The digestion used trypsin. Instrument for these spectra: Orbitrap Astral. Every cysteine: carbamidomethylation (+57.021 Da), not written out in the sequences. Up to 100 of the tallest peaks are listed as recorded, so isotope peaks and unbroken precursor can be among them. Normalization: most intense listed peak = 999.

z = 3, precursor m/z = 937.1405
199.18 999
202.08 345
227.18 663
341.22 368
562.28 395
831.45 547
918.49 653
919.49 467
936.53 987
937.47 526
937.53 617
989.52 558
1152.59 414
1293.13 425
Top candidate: IINSATDEVKEIESQYASGLVTQGEK
ID confidence: 90%
Formula: C120H197N31O46; Calculated mass: 2808.4029 Da; Explained intensity: 68%; Cleavages seen: 7 of 25; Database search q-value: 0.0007; Measured neutral mass: 2808.400 Da; Order not shown by the fragments: S4-Q15, G19-V21, T22-K26
Labelled peaks: y5 = 562.28 | y8 = 831.45 | y9 = 918.49 | y10 = 989.52 | y11 = 1152.59 | b2 = 227.18 | b3 = 341.22 | a2 = 199.18 | int(NS) = 202.08 | y9 isotope = 919.49